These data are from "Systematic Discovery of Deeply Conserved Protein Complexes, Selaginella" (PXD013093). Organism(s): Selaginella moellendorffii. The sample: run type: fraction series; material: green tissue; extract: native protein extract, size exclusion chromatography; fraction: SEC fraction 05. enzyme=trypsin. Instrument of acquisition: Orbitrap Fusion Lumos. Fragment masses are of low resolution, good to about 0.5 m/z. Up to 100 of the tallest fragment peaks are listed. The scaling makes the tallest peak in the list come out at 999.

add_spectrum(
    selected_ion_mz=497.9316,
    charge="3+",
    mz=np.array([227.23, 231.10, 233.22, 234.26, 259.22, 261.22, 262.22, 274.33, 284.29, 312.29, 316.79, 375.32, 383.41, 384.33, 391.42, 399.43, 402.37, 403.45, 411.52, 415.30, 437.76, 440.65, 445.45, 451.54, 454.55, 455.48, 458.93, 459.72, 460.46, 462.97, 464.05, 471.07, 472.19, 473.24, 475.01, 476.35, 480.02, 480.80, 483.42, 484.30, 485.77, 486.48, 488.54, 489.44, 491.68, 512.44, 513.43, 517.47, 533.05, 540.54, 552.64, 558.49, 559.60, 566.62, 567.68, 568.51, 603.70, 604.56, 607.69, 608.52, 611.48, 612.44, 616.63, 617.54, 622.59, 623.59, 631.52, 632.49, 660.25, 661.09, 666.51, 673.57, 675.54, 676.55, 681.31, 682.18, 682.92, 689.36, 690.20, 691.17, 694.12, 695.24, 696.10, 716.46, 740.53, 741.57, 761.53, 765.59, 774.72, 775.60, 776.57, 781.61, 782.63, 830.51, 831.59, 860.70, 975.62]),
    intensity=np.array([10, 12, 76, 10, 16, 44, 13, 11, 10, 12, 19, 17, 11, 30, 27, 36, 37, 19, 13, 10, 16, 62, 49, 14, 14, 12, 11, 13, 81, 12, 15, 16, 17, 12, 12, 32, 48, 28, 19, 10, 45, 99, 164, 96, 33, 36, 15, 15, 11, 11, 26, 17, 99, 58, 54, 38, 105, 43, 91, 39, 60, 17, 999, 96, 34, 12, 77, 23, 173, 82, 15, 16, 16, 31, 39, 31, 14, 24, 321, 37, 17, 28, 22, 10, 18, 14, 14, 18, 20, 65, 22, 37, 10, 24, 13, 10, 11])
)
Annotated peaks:
  261.22 b2
  402.37 y3
  445.45 y7²⁺
  460.46 a4 or y11³⁺
  488.54 b4 or b8²⁺
  559.60 y9²⁺
  603.70 b5
  604.56 b5+i
  607.69 y10-H2O²⁺
  616.63 y10²⁺
  690.20 y11²⁺
Candidate: LFNLDKEDDVRK
Reliability: very high, 99%
Mods: none; Chemical formula: C65H106N18O22; Calculated mass: 1490.7729 Da; Matched intensity: 45%; Bonds covered: 5 of 11; Protein's organism: Selaginella moellendorffii